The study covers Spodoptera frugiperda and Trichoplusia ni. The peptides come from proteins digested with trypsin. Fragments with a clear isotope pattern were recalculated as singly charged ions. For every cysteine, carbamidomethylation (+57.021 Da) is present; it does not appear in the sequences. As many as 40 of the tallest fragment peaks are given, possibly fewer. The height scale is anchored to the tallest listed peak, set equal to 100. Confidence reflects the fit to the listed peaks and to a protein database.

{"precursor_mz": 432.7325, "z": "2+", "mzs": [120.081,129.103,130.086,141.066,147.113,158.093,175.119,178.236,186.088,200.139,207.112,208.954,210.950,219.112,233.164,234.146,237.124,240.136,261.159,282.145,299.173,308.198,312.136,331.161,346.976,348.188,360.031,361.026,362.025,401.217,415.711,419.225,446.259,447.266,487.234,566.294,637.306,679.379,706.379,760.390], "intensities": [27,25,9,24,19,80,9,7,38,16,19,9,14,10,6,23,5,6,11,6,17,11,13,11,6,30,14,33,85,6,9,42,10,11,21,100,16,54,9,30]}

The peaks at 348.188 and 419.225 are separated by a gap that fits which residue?
Subtraction gives 71.037, which matches the residue mass of alanine (A) (71.037).

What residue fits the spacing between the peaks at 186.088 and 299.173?
A difference of 113.085 is observed; it matches leucine or isoleucine (L/I), residue mass 113.084.

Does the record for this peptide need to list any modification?
None to report.

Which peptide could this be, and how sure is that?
{"NALFANSK": "very strong"}

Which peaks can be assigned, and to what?
F immonium 120.081, y1-H2O 129.103, y1-NH3 130.086, y1 147.113, a2 158.093, b2 186.088, internal FA 219.112, internal LF-CO 233.164, y2 234.146, internal LF 261.159, b3-NH3 282.145, b3 299.173, y3-NH3 331.161, y3 348.188, y4-H2O 401.217, y4 419.225, y5 566.294, y6 679.379

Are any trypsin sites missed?
No missed sites.

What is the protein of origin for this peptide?
Nitric oxide-associated protein 1 (LOC113493695, A0A7E5VGW6, Trichoplusia ni), residues 507 to 514.